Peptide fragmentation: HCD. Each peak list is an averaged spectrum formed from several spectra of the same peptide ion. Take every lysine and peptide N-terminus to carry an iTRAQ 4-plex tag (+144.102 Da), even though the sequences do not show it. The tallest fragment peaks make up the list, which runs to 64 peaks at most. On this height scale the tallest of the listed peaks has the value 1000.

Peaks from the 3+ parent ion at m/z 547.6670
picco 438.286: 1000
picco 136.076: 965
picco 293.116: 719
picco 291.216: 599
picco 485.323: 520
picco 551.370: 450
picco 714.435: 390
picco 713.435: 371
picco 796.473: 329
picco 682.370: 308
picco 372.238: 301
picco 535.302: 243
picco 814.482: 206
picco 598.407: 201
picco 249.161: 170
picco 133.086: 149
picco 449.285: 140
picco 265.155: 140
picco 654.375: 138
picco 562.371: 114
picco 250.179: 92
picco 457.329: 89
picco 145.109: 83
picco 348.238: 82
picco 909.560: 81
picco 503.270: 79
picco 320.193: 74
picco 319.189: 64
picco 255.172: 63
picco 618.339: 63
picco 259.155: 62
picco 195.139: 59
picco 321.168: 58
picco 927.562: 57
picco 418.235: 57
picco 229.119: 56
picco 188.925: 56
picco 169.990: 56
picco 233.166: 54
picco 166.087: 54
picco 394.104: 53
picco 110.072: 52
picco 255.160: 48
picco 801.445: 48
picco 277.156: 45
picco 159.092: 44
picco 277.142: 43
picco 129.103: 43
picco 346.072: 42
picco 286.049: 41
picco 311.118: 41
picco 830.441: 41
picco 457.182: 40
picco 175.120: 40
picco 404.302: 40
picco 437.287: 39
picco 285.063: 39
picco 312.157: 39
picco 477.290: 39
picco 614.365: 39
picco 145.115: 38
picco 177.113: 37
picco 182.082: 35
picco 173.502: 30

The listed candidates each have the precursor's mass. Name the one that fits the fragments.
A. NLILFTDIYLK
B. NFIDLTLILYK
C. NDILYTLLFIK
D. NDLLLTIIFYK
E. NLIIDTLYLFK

Answer E: NLIIDTLYLFK. Matched b and y ion counts: 6 for A, 2 for B, 4 for C, 6 for D and 11 for E.

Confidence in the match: confident
Matched peaks:
438.29: y2
136.08: Imm-Y
291.22: y1
485.32: b3
551.37: y3
714.44: y4
713.44: b5
796.47: b6-18
372.24: b2
814.48: b6
598.41: b4
249.16: int LY-28
457.33: a3
145.11: whole tag
909.56: b7-18
259.16: b1
927.56: b7
229.12: int ID
277.16: int LY